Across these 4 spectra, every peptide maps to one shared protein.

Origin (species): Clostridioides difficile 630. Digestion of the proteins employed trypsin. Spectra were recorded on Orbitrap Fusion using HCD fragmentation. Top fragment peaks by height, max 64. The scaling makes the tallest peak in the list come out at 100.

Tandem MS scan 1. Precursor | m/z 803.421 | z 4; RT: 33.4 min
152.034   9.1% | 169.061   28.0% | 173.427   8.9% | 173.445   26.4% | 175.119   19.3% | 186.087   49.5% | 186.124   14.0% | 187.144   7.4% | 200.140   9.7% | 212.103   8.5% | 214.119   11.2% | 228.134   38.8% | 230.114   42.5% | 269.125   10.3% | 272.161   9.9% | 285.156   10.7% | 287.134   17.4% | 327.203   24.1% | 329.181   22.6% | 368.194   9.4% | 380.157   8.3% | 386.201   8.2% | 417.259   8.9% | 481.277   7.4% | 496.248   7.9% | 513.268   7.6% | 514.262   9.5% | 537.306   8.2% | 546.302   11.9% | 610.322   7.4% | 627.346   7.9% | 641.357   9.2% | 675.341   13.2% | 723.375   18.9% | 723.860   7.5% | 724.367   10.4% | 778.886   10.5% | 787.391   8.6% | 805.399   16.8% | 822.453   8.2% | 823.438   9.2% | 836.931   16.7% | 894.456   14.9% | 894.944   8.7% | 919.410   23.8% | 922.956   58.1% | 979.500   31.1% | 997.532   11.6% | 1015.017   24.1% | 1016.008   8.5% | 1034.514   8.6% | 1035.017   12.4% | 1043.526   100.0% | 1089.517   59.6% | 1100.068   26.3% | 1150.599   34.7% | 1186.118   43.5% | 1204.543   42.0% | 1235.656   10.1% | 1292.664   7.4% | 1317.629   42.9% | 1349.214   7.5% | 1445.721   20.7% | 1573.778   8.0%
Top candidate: GQTQVLNVATLGALGDVQKLDGLDEEENKR
Estimated confidence: 98%
Ions assigned: 169.061 -> b2-NH3, 175.119 -> y1, 186.087 -> b2, 186.124 -> internal NV-CO, 200.140 -> internal QV-CO, 212.103 -> internal QT-H2O, 214.119 -> internal NV, 228.134 -> internal QV, 230.114 -> internal QT, 269.125 -> b3-H2O, 272.161 -> internal VAT, 285.156 -> internal NVA, 287.134 -> b3, 327.203 -> internal VLN, 329.181 -> internal TQV, 386.201 -> internal NVAT, 417.259 -> y3, 496.248 -> b5-H2O, 514.262 -> b5, 546.302 -> y4, 610.322 -> b6-NH3, 627.346 -> b6, 675.341 -> y5, 723.375 -> y12++, 724.367 -> b7-NH3, 778.886 -> y13-NH3++, 787.391 -> y13++, 822.453 -> b8-H2O, 823.438 -> b8-NH3, 836.931 -> y14++, 894.456 -> y15++, 919.410 -> y7, 922.956 -> y16++, 979.500 -> y17++, 1015.017 -> y18++, 1034.514 -> y19-H2O++, 1035.017 -> y19-NH3++, 1043.526 -> y19++, 1089.517 -> y9, 1100.068 -> y20++, 1150.599 -> y21++, 1186.118 -> y22++, 1204.543 -> y10, 1235.656 -> y23++, 1292.664 -> y24++, 1317.629 -> y11, 1349.214 -> y25++, 1445.721 -> y12, 1573.778 -> y13

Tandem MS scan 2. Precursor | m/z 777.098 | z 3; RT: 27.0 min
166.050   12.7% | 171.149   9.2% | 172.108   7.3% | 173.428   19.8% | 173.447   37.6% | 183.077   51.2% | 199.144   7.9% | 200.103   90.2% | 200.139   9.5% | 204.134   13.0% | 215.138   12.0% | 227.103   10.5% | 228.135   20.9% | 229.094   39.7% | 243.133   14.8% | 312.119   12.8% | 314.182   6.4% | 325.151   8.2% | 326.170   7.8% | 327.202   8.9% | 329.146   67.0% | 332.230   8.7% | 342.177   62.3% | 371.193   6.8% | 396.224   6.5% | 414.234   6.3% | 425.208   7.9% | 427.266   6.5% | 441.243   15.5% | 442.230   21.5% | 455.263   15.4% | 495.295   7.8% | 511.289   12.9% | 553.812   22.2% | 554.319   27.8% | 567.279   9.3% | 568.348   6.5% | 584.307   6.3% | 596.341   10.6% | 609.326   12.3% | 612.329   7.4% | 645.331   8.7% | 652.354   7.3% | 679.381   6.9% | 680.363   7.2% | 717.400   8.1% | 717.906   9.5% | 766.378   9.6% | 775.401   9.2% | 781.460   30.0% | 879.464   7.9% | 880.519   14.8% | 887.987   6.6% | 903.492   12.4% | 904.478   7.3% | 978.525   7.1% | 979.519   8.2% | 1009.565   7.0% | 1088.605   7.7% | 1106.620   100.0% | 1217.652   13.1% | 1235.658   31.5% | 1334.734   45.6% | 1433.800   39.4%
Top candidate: AQELINNIVVEPEVGKTYKGK
Estimated confidence: 99%
Ions assigned: 171.149 -> internal VV-CO, 172.108 -> a2, 183.077 -> b2-NH3, 199.144 -> internal VV, 200.103 -> b2, 200.139 -> internal IN-CO, 204.134 -> y2, 215.138 -> internal EL-CO, 227.103 -> internal EP, 228.135 -> internal IN, 229.094 -> internal NN, 243.133 -> internal EL, 312.119 -> b3-NH3, 326.170 -> internal VEP, 327.202 -> internal NIV, 329.146 -> b3, 332.230 -> y3, 342.177 -> internal INN, 371.193 -> internal QEL, 414.234 -> a4, 425.208 -> b4-NH3, 441.243 -> internal NNIV, 442.230 -> b4, 455.263 -> internal LINN, 495.295 -> y4, 511.289 -> internal PEVGK, 553.812 -> y10++, 554.319 -> y10++ isotope, 596.341 -> y5, 609.326 -> y11-H2O++, 717.400 -> y13++, 717.906 -> y13++ isotope, 766.378 -> b7-NH3, 781.460 -> y7, 879.464 -> b8-NH3, 880.519 -> y8, 887.987 -> y16++, 978.525 -> b9-NH3, 1009.565 -> y9, 1088.605 -> y10-H2O, 1106.620 -> y10, 1217.652 -> y11-H2O, 1235.658 -> y11, 1334.734 -> y12, 1433.800 -> y13

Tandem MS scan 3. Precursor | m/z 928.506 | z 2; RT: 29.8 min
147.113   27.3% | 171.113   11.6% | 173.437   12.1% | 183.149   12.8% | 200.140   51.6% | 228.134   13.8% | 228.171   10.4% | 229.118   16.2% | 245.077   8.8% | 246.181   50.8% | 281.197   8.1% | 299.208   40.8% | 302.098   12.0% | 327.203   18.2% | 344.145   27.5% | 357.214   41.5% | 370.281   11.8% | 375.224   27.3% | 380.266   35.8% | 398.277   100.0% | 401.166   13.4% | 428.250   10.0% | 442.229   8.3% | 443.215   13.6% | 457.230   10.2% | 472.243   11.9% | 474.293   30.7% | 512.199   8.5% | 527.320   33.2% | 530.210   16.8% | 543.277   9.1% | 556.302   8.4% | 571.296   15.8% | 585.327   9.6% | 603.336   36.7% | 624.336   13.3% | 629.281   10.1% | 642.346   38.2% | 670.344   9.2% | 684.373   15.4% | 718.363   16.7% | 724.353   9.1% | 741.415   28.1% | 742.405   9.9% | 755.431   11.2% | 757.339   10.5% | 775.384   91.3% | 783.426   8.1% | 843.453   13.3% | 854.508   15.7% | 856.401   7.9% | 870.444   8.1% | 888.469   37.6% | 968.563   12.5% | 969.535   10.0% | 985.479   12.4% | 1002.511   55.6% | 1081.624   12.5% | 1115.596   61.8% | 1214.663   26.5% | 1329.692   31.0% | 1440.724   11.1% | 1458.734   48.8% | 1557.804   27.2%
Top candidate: VAKVEDVLNIGDEVEVK
Estimated confidence: 99%
Ions assigned: 147.113 -> y1, 171.113 -> b2, 200.140 -> internal AK, 228.134 -> internal LN, 228.171 -> y2-H2O, 229.118 -> internal VE, 245.077 -> internal ED, 246.181 -> y2, 281.197 -> b3-H2O, 299.208 -> b3, 302.098 -> internal GDE, 327.203 -> internal VLN, 344.145 -> internal VED, 357.214 -> y3-H2O, 370.281 -> a4, 375.224 -> y3, 380.266 -> b4-H2O, 398.277 -> b4, 401.166 -> internal GDEV, 428.250 -> internal AKVE, 442.229 -> internal DVLN, 443.215 -> internal VEDV, 457.230 -> internal EDVL, 472.243 -> internal KVED, 474.293 -> y4, 527.320 -> b5, 585.327 -> y5-H2O, 603.336 -> y5, 624.336 -> b6-H2O, 642.346 -> b6, 718.363 -> y6, 741.415 -> b7, 775.384 -> y7, 843.453 -> y15++, 888.469 -> y8, 985.479 -> y9-NH3, 1002.511 -> y9, 1081.624 -> b10, 1115.596 -> y10, 1214.663 -> y11, 1329.692 -> y12, 1440.724 -> y13-H2O, 1458.734 -> y13, 1557.804 -> y14

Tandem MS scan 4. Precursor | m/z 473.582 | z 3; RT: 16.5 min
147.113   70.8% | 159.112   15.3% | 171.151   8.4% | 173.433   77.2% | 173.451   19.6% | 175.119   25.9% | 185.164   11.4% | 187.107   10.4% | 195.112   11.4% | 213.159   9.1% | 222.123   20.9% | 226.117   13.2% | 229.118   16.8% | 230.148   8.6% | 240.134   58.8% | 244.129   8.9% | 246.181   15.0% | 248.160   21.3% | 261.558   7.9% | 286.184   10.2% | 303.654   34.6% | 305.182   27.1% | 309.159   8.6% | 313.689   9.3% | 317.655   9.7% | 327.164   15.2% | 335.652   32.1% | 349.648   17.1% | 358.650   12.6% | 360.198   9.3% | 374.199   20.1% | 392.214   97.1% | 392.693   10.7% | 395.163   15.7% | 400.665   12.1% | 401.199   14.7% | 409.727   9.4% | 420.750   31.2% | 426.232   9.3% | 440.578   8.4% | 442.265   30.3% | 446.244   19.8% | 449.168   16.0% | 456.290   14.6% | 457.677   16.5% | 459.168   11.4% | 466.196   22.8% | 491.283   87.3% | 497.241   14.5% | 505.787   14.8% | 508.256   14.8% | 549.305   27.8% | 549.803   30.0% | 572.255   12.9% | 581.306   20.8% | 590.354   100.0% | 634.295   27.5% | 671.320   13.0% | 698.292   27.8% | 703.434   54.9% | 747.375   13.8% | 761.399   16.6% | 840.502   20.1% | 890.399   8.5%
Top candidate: EKSSM[+15.9949]HLVVSGTK
Estimated confidence: 99%
Ions assigned: 147.113 -> y1, 159.112 -> internal VS-CO, 185.164 -> internal LV-CO, 187.107 -> internal VS, 213.159 -> internal LV, 226.117 -> internal VSG-H2O, 230.148 -> a2, 240.134 -> b2-H2O, 244.129 -> internal VSG, 248.160 -> y2, 305.182 -> y3, 327.164 -> b3-H2O, 349.648 -> b6-H2O++, 374.199 -> y4-H2O, 392.214 -> y4, 420.750 -> y8++, 459.168 -> internal SSM[+15.9949]H, 491.283 -> y5, 549.305 -> y11-CH4SO++, 549.803 -> y11-CH4SO++ isotope, 581.306 -> y11++, 590.354 -> y6, 698.292 -> b6-H2O, 703.434 -> y7

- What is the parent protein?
  Polyribonucleotide nucleotidyltransferase (pnp, Q18BI4).

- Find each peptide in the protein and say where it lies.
  EKSSMHLVVSGTK (171-183), GQTQVLNVATLGALGDVQKLDGLDEEENKR (348-377), AQELINNIVVEPEVGKTYKGK (610-630), VAKVEDVLNIGDEVEVK (661-677).

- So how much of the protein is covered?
  The peptides cover 81 of the 703 residues, i.e. 12%.